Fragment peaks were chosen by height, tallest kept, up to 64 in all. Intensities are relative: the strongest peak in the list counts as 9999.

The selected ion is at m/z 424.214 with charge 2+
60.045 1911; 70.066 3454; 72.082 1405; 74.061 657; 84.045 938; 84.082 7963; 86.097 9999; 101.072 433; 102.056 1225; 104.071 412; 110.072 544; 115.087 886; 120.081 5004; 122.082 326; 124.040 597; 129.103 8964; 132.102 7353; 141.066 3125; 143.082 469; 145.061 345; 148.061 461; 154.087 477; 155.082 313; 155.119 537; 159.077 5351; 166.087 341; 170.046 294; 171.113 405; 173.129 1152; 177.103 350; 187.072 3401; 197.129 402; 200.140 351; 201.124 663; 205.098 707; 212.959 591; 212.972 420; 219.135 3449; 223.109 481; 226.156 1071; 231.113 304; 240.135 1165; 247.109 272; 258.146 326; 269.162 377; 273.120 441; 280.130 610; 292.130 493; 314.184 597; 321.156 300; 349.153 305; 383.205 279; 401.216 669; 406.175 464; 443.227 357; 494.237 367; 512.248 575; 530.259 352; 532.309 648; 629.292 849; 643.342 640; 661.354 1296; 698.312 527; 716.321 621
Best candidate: GEEKGGASL
Probability correct: 95%
Share of listed intensity explained: 54% | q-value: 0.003 | Protein match: Neural cell adhesion molecule L1 (L1CAM, P32004) | Location: 1055-1063
What each peak is:
  60.05 imm(S)
  84.05 imm(E-H2O)
  84.08 imm(K-NH3)
  86.10 imm(L/I)
  102.06 imm(E)
  132.10 y1
  159.08 a2
  187.07 b2
  201.12 y2-H2O
  219.14 y2
  258.15 y6-NH3^2
  273.12 internal GGAS
  314.18 internal KGGA
  532.31 y6
  629.29 b7
  643.34 y7-H2O
  661.35 y7
  698.31 b8-H2O
  716.32 b8

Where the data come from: Sampled organism(s): Homo sapiens. Recorded for this sample: strain: HAP1; material: cultured cells; extract: HLA class I immunopeptides (W6/32 immunoprecipitation). The peptides were measured without protease digestion. Peptides were fragmented with HCD and the spectra were recorded on Q Exactive HF.